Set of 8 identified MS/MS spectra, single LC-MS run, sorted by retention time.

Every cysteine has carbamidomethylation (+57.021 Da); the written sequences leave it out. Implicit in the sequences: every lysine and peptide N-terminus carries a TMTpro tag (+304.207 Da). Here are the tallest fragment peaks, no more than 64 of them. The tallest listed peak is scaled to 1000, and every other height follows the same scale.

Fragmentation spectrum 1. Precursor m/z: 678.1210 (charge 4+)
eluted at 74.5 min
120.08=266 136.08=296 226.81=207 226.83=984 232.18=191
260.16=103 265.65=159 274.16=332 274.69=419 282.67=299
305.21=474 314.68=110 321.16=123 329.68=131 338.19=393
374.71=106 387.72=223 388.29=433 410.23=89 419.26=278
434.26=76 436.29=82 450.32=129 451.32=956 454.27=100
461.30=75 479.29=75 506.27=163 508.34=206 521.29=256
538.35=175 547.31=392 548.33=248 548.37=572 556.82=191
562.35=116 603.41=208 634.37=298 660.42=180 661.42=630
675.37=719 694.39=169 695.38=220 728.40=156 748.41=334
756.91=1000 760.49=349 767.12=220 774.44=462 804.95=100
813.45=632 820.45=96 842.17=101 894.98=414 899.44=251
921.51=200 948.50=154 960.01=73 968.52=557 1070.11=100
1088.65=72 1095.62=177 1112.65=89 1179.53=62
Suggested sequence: NQQVFYIGTNQPEVLTEIRR
Match confidence: highly likely, 90%
Other candidates: none
Modifications: only the fixed ones; Formula: C114[13C]7H194N32[15N]2O36; Matched intensity: 37%; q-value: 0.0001; Order taken from the database: T9-Q11, P12-R20
Peak identities:
120.08=266(Imm-F) 136.08=296(Imm-Y) 226.81=207(unknown) 226.83=984(unknown) 232.18=191(unknown)
260.16=103(unknown) 265.65=159(unknown) 274.16=332(unknown) 274.69=419(unknown) 282.67=299(unknown)
305.21=474(cleaved tag) 314.68=110(unknown) 321.16=123(unknown) 329.68=131(unknown) 338.19=393(unknown)
374.71=106(unknown) 387.72=223(unknown) 388.29=433(unknown) 410.23=89(unknown) 419.26=278(b1)
434.26=76(unknown) 436.29=82(unknown) 450.32=129(unknown) 451.32=956(unknown) 454.27=100(unknown)
461.30=75(unknown) 479.29=75(unknown) 506.27=163(unknown) 508.34=206(unknown) 521.29=256(unknown)
538.35=175(unknown) 547.31=392(b2) 548.33=248(unknown) 548.37=572(unknown) 556.82=191(y9++)
562.35=116(unknown) 603.41=208(unknown) 634.37=298(unknown) 660.42=180(unknown) 661.42=630(unknown)
675.37=719(b3) 694.39=169(unknown) 695.38=220(unknown) 728.40=156(y12++) 748.41=334(unknown)
756.91=1000(y13++) 760.49=349(unknown) 767.12=220(unknown) 774.44=462(b4) 804.95=100(unknown)
813.45=632(y14++) 820.45=96(unknown) 842.17=101(unknown) 894.98=414(y15++) 899.44=251(unknown)
921.51=200(b5) 948.50=154(unknown) 960.01=73(y16-NH3++) 968.52=557(y16++) 1070.11=100(unknown)
1088.65=72(unknown) 1095.62=177(y9-NH3) 1112.65=89(y9) 1179.53=62(unknown)

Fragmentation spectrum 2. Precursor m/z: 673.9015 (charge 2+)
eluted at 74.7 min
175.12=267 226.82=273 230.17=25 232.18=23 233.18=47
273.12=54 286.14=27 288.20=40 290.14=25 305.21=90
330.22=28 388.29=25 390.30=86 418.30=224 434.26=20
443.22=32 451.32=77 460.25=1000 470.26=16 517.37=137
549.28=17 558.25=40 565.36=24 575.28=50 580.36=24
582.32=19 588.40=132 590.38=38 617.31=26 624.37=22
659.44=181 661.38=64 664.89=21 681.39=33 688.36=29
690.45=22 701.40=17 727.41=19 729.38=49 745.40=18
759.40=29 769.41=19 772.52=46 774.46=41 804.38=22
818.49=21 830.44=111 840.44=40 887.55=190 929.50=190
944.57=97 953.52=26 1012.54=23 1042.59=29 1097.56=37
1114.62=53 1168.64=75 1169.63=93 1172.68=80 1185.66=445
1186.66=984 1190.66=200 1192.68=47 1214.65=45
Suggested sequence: LVAAIDGIDR
Match confidence: almost certain, 99%
Other candidates: none
Modifications: only the fixed ones; Formula: C53[13C]7H104N14[15N]2O18; Matched intensity: 50%; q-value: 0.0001; Order taken from the database: none
Peak identities:
175.12=267(y1) 226.82=273(unknown) 230.17=25(unknown) 232.18=23(unknown) 233.18=47(unknown)
273.12=54(y2-NH3) 286.14=27(IDG internal) 288.20=40(unknown) 290.14=25(y2) 305.21=90(cleaved tag)
330.22=28(unknown) 388.29=25(unknown) 390.30=86(a1) 418.30=224(b1) 434.26=20(unknown)
443.22=32(y4-NH3) 451.32=77(unknown) 460.25=1000(y4) 470.26=16(unknown) 517.37=137(b2)
549.28=17(unknown) 558.25=40(y5-NH3) 565.36=24(unknown) 575.28=50(y5) 580.36=24(unknown)
582.32=19(unknown) 588.40=132(b3) 590.38=38(unknown) 617.31=26(unknown) 624.37=22(unknown)
659.44=181(b4) 661.38=64(unknown) 664.89=21(prec-H2O++) 681.39=33(unknown) 688.36=29(y6)
690.45=22(unknown) 701.40=17(unknown) 727.41=19(unknown) 729.38=49(unknown) 745.40=18(unknown)
759.40=29(y7) 769.41=19(unknown) 772.52=46(b5) 774.46=41(unknown) 804.38=22(unknown)
818.49=21(unknown) 830.44=111(y8) 840.44=40(unknown) 887.55=190(b6) 929.50=190(y9)
944.57=97(b7) 953.52=26(unknown) 1012.54=23(unknown) 1042.59=29(unknown) 1097.56=37(unknown)
1114.62=53(unknown) 1168.64=75(unknown) 1169.63=93(unknown) 1172.68=80(b9) 1185.66=445(unknown)
1186.66=984(unknown) 1190.66=200(unknown) 1192.68=47(unknown) 1214.65=45(unknown)

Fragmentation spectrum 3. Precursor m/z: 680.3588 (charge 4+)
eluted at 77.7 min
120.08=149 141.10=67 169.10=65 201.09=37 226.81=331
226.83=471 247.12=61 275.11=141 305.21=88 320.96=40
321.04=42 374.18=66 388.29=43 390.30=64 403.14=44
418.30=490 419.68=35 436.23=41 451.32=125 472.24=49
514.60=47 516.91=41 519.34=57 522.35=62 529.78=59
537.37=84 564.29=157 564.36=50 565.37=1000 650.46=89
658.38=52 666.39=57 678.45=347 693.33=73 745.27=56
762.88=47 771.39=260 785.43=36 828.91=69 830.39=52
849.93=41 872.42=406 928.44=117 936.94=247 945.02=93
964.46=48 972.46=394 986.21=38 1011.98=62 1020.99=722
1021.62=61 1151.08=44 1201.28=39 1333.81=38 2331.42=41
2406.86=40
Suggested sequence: IFIPAESDALRLEEHEQFNR
Match confidence: almost certain, 99%
Other candidates: none
Modifications: only the fixed ones; Formula: C115[13C]7H189N31[15N]2O37; Matched intensity: 70%; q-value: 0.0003; Order taken from the database: A9-E14, F18-R20
Peak identities:
120.08=149(Imm-F) 141.10=67(PA-CO internal) 169.10=65(PA internal) 201.09=37(AE internal) 226.81=331(unknown)
226.83=471(unknown) 247.12=61(unknown) 275.11=141(unknown) 305.21=88(cleaved tag) 320.96=40(unknown)
321.04=42(unknown) 374.18=66(unknown) 388.29=43(unknown) 390.30=64(a1) 403.14=44(AESD internal)
418.30=490(b1) 419.68=35(unknown) 436.23=41(y3) 451.32=125(unknown) 472.24=49(unknown)
514.60=47(y12+++) 516.91=41(unknown) 519.34=57(unknown) 522.35=62(unknown) 529.78=59(unknown)
537.37=84(a2) 564.29=157(y4) 564.36=50(unknown) 565.37=1000(b2) 650.46=89(a3)
658.38=52(unknown) 666.39=57(unknown) 678.45=347(b3) 693.33=73(y5) 745.27=56(unknown)
762.88=47(y12-NH3++) 771.39=260(y12++) 785.43=36(unknown) 828.91=69(y13++) 830.39=52(y6)
849.93=41(unknown) 872.42=406(y14++) 928.44=117(y15-NH3++) 936.94=247(y15++) 945.02=93(b14++)
964.46=48(unknown) 972.46=394(y16++) 986.21=38(unknown) 1011.98=62(y17-H2O++) 1020.99=722(y17++)
1021.62=61(unknown) 1151.08=44(unknown) 1201.28=39(unknown) 1333.81=38(unknown) 2331.42=41(unknown)
2406.86=40(unknown)

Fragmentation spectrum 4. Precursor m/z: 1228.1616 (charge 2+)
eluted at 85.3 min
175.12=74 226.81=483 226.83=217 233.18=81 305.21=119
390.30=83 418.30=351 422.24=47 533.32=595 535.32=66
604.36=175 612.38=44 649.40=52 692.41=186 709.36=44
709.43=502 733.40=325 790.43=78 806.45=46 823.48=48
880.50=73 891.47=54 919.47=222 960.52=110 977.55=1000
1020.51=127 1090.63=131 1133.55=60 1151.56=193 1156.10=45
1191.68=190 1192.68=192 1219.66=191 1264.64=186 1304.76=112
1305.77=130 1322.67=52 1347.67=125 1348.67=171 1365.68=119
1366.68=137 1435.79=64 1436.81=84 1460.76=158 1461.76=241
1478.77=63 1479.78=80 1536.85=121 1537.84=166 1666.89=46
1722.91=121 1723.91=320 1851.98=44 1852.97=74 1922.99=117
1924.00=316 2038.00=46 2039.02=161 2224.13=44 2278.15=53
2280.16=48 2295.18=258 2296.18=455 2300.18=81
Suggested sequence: LDAEGETMLTIPGNPPNLLR
Match confidence: almost certain, 99%
Other candidates: none
Modifications: only the fixed ones; Formula: C101[13C]7H180N26[15N]2O34S; Matched intensity: 71%; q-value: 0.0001; Order taken from the database: P16-L19
Peak identities:
175.12=74(y1) 226.81=483(unknown) 226.83=217(unknown) 233.18=81(unknown) 305.21=119(cleaved tag)
390.30=83(a1) 418.30=351(b1) 422.24=47(PPNL internal) 533.32=595(b2) 535.32=66(PPNLL internal)
604.36=175(b3) 612.38=44(y5) 649.40=52(unknown) 692.41=186(y6-NH3) 709.36=44(unknown)
709.43=502(y6) 733.40=325(b4) 790.43=78(b5) 806.45=46(y7-NH3) 823.48=48(y7)
880.50=73(y8) 891.47=54(a6) 919.47=222(b6) 960.52=110(y9-NH3) 977.55=1000(y9)
1020.51=127(b7) 1090.63=131(y10) 1133.55=60(b8-H2O) 1151.56=193(b8) 1156.10=45(unknown)
1191.68=190(y11) 1192.68=192(y11 isotope) 1219.66=191(prec-NH3++) 1264.64=186(b9) 1304.76=112(y12)
1305.77=130(y12 isotope) 1322.67=52(unknown) 1347.67=125(b10-H2O) 1348.67=171(b10-H2O isotope) 1365.68=119(b10)
1366.68=137(b10 isotope) 1435.79=64(y13) 1436.81=84(unknown) 1460.76=158(b11-H2O) 1461.76=241(b11-H2O isotope)
1478.77=63(b11) 1479.78=80(b11 isotope) 1536.85=121(y14) 1537.84=166(y14 isotope) 1666.89=46(unknown)
1722.91=121(y16) 1723.91=320(unknown) 1851.98=44(unknown) 1852.97=74(unknown) 1922.99=117(y18)
1924.00=316(unknown) 2038.00=46(unknown) 2039.02=161(unknown) 2224.13=44(unknown) 2278.15=53(unknown)
2280.16=48(unknown) 2295.18=258(unknown) 2296.18=455(unknown) 2300.18=81(unknown)

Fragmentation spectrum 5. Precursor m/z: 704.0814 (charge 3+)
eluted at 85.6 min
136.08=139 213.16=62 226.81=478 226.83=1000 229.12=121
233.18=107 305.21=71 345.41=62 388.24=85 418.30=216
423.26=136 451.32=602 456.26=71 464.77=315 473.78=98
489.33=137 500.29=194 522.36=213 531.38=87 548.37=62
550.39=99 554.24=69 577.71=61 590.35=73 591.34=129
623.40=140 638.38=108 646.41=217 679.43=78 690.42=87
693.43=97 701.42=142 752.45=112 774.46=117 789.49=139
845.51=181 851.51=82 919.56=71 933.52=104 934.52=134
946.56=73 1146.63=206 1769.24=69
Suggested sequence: LIDQATAEIVETAK
Match confidence: almost certain, 99%
Other candidates: none
Modifications: only the fixed ones; Formula: C81[13C]14H162N18[15N]4O30; Matched intensity: 33%; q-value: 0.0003; Order taken from the database: T6-E8
Peak identities:
136.08=139(unknown) 213.16=62(unknown) 226.81=478(unknown) 226.83=1000(unknown) 229.12=121(unknown)
233.18=107(unknown) 305.21=71(cleaved tag) 345.41=62(unknown) 388.24=85(unknown) 418.30=216(b1)
423.26=136(unknown) 451.32=602(y1) 456.26=71(unknown) 464.77=315(unknown) 473.78=98(unknown)
489.33=137(unknown) 500.29=194(unknown) 522.36=213(y2) 531.38=87(b2) 548.37=62(unknown)
550.39=99(unknown) 554.24=69(unknown) 577.71=61(unknown) 590.35=73(unknown) 591.34=129(unknown)
623.40=140(y3) 638.38=108(unknown) 646.41=217(b3) 679.43=78(unknown) 690.42=87(unknown)
693.43=97(unknown) 701.42=142(unknown) 752.45=112(y4) 774.46=117(b4) 789.49=139(unknown)
845.51=181(b5) 851.51=82(y5) 919.56=71(unknown) 933.52=104(unknown) 934.52=134(unknown)
946.56=73(unknown) 1146.63=206(b8) 1769.24=69(unknown)

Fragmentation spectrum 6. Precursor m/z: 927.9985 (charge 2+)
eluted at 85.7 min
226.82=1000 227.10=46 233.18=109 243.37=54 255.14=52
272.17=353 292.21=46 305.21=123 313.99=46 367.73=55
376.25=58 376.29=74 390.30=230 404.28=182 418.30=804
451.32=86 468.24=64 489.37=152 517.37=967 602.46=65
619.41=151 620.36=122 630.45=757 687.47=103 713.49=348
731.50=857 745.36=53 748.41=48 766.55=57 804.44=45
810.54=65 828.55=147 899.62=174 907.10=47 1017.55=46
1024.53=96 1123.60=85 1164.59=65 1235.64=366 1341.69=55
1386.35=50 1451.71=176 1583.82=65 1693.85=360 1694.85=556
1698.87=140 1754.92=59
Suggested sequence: VTDAGFEVFALEPR
Match confidence: almost certain, 99%
Other candidates: none
Modifications: only the fixed ones; Formula: C79[13C]7H132N18[15N]2O25; Matched intensity: 19%; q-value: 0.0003; Order taken from the database: T2-D3, F6-E7, F9-A10, L11-E12, P13-R14
Peak identities:
226.82=1000(unknown) 227.10=46(unknown) 233.18=109(unknown) 243.37=54(unknown) 255.14=52(y2-NH3)
272.17=353(y2) 292.21=46(unknown) 305.21=123(cleaved tag) 313.99=46(unknown) 367.73=55(unknown)
376.25=58(unknown) 376.29=74(a1) 390.30=230(unknown) 404.28=182(b1) 418.30=804(unknown)
451.32=86(unknown) 468.24=64(unknown) 489.37=152(unknown) 517.37=967(unknown) 602.46=65(unknown)
619.41=151(unknown) 620.36=122(b3) 630.45=757(unknown) 687.47=103(unknown) 713.49=348(unknown)
731.50=857(unknown) 745.36=53(unknown) 748.41=48(b5) 766.55=57(unknown) 804.44=45(unknown)
810.54=65(unknown) 828.55=147(unknown) 899.62=174(unknown) 907.10=47(unknown) 1017.55=46(unknown)
1024.53=96(b7) 1123.60=85(b8) 1164.59=65(y10) 1235.64=366(y11) 1341.69=55(b10)
1386.35=50(unknown) 1451.71=176(y13) 1583.82=65(b12) 1693.85=360(unknown) 1694.85=556(unknown)
1698.87=140(unknown) 1754.92=59(unknown)

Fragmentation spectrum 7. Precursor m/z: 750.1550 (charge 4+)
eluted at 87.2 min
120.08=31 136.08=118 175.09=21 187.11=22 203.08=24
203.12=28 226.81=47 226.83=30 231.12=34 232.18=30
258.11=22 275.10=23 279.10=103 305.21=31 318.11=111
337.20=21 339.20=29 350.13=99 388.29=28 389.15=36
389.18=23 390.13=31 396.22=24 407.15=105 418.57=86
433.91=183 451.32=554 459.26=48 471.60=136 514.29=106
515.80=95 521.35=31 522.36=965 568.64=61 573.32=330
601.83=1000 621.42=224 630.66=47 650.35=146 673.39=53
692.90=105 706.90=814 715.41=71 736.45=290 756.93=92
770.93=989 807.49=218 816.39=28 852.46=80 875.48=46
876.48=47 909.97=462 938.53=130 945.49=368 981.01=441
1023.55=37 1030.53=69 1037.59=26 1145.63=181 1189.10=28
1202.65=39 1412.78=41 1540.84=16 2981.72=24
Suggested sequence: RPDLMIDGPLQYDAAVMADVAK
Match confidence: almost certain, 99%
Other candidates: none
Modifications: only the fixed ones; Formula: C120[13C]14H219N29[15N]4O39S2; Matched intensity: 85%; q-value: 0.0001; Order taken from the database: R1-D3, L4-M5
Peak identities:
120.08=31(unknown) 136.08=118(Imm-Y) 175.09=21(MA-CO internal) 187.11=22(unknown) 203.08=24(MA internal)
203.12=28(VM-CO internal) 226.81=47(unknown) 226.83=30(unknown) 231.12=34(VM internal) 232.18=30(unknown)
258.11=22(DAA internal) 275.10=23(unknown) 279.10=103(YD internal) 305.21=31(cleaved tag) 318.11=111(MAD internal)
337.20=21(b3++) 339.20=29(PLQ internal) 350.13=99(YDA internal) 388.29=28(unknown) 389.15=36(unknown)
389.18=23(unknown) 390.13=31(unknown) 396.22=24(GPLQ internal) 407.15=105(QYD internal) 418.57=86(unknown)
433.91=183(unknown) 451.32=554(y1) 459.26=48(b5++) 471.60=136(unknown) 514.29=106(unknown)
515.80=95(b6++) 521.35=31(unknown) 522.36=965(y2) 568.64=61(unknown) 573.32=330(b7++)
601.83=1000(b8++) 621.42=224(y3) 630.66=47(unknown) 650.35=146(b9++) 673.39=53(b3)
692.90=105(unknown) 706.90=814(b10++) 715.41=71(unknown) 736.45=290(y4) 756.93=92(unknown)
770.93=989(b11++) 807.49=218(y5) 816.39=28(unknown) 852.46=80(b12++) 875.48=46(unknown)
876.48=47(unknown) 909.97=462(b13++) 938.53=130(y6) 945.49=368(b14++) 981.01=441(b15++)
1023.55=37(unknown) 1030.53=69(unknown) 1037.59=26(y7) 1145.63=181(b7) 1189.10=28(b19++)
1202.65=39(b8) 1412.78=41(b10) 1540.84=16(b11) 2981.72=24(unknown)

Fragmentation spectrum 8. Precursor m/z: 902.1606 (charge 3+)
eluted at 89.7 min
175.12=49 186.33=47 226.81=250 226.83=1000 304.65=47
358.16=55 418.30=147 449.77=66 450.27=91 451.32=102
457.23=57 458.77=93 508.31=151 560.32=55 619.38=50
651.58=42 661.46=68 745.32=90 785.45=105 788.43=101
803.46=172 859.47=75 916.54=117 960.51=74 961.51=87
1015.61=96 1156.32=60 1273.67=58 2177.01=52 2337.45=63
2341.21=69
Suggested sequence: LPSGGSIVIDSTEALTAIDINSAR
Match confidence: highly likely, 90%
Other candidates: none
Modifications: only the fixed ones; Formula: C110[13C]7H199N29[15N]2O41; Matched intensity: 32%; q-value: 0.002; Order taken from the database: P2-S6, I9-T12, E13-L15, I18-D19, I20-A23
Peak identities:
175.12=49(y1) 186.33=47(unknown) 226.81=250(unknown) 226.83=1000(unknown) 304.65=47(unknown)
358.16=55(unknown) 418.30=147(b1) 449.77=66(unknown) 450.27=91(unknown) 451.32=102(unknown)
457.23=57(unknown) 458.77=93(unknown) 508.31=151(unknown) 560.32=55(y5) 619.38=50(unknown)
651.58=42(unknown) 661.46=68(unknown) 745.32=90(unknown) 785.45=105(b6-H2O) 788.43=101(y7)
803.46=172(b6) 859.47=75(y8) 916.54=117(b7) 960.51=74(y9) 961.51=87(y9 isotope)
1015.61=96(b8) 1156.32=60(unknown) 1273.67=58(y12) 2177.01=52(unknown) 2337.45=63(unknown)
2341.21=69(unknown)

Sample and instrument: The enzyme used for digestion was trypsin. Instrument = Orbitrap Fusion Lumos.